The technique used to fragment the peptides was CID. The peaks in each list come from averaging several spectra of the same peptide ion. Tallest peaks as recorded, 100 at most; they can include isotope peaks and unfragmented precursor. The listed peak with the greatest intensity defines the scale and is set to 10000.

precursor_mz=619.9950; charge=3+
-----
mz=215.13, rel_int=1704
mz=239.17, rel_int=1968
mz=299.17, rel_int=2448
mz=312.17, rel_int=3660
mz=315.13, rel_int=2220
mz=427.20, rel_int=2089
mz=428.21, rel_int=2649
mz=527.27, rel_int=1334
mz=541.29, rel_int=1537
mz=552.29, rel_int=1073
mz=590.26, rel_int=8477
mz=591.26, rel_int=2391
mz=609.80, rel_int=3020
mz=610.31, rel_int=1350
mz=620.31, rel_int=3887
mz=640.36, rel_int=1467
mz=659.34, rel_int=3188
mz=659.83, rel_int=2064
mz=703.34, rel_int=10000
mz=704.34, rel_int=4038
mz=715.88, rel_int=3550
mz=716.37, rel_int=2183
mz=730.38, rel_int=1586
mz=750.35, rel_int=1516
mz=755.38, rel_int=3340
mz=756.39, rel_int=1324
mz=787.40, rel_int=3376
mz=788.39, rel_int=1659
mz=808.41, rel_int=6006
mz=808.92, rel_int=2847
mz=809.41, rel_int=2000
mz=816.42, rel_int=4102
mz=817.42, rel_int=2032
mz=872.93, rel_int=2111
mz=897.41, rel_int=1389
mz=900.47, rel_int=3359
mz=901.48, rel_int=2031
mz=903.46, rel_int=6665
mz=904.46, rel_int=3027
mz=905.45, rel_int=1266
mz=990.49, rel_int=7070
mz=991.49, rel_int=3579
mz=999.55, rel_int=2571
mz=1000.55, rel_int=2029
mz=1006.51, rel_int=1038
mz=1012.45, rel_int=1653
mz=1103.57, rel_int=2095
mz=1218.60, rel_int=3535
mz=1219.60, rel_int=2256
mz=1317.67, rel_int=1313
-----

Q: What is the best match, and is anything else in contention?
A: LEGQLVDLSSLLYDHR, confident

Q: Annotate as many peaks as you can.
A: 703.34 (y5); 590.26 (y4); 990.49 (y8); 903.46 (y7); 808.41 (y14^2+); 816.42 (y6); 704.34 (y5 isotope); 312.17 (y2); 991.49 (y8 isotope); 715.88 (y12^2+); 1218.60 (y10); 755.38 (b7); 659.34 (y11^2+); 904.46 (y7 isotope); 609.80 (y10^2+); 808.92 (y14^2+ isotope); 428.21 (b4); 299.17 (GQL internal); 591.26 (y4 isotope); 1219.60 (y10 isotope); 315.13 (EGQ internal); 716.37 (y12^2+ isotope); 872.93 (y15^2+); 1103.57 (y9); 427.20 (y3); 659.83 (y11^2+ isotope); 817.42 (y6 isotope); 809.41 (y14^2+ 2nd isotope); 215.13 (a2); 541.29 (b5); 640.36 (b6); 610.31 (y10^2+ isotope); 756.39 (b7 isotope); 1317.67 (y11); 905.45 (y7 2nd isotope); 552.29 (y9^2+)

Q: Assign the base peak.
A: The ion y5 accounts for m/z 703.34: the last 5 residues (LYDHR), charge 1+.

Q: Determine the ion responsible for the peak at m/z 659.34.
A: m/z 659.34 = y11^2+; the last 11 residues (VDLSSLLYDHR), charge 2+.